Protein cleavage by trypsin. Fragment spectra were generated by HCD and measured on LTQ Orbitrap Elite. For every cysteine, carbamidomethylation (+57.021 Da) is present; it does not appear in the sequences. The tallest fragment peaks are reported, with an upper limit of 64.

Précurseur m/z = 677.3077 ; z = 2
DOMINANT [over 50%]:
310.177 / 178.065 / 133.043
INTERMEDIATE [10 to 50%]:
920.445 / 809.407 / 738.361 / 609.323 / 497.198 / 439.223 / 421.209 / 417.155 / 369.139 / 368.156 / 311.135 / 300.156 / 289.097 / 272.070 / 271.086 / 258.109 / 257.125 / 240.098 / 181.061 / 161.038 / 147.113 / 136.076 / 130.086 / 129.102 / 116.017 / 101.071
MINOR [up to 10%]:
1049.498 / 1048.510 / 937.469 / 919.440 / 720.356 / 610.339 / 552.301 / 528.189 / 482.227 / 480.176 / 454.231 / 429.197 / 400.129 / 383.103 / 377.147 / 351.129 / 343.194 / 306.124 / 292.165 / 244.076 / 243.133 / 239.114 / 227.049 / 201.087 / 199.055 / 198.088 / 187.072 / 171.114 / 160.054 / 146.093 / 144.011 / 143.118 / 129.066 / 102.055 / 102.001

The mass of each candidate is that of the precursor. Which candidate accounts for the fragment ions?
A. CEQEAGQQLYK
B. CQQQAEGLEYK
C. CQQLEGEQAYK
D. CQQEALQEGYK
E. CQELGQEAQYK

Answer: B

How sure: secure, 99%
Ion assignments: y2+ at 310.177; a1+ at 133.043; b2+ at 289.097; y1+ at 147.113; y3-H2O+ at 421.209; immonium Y at 136.076; y1-H2O+ at 129.102; int(AEG) at 258.109; b2-NH3+ at 272.070; y5+ at 609.323; int(AEG-H2O) at 240.098; y7+ at 809.407; y1-NH3+ at 130.086; b3+ at 417.155; y3+ at 439.223; y6+ at 738.361; int(EGL) at 300.156; immonium Q at 101.071; b2-H2O+ at 271.086; int(QQ) at 257.125; y8-NH3+ at 920.445; int(GL) at 171.114; y9-NH3+ at 1048.510; immonium E at 102.055; b3-NH3+ at 400.129; y2-H2O+ at 292.165; int(EG) at 187.072; y8-H2O+ at 919.440; int(GL-CO) at 143.118; y4+ at 552.301; y6-H2O+ at 720.356; y8+ at 937.469; int(AE) at 201.087; int(LE) at 243.133; int(EGLE) at 429.197; b4-NH3+ at 528.189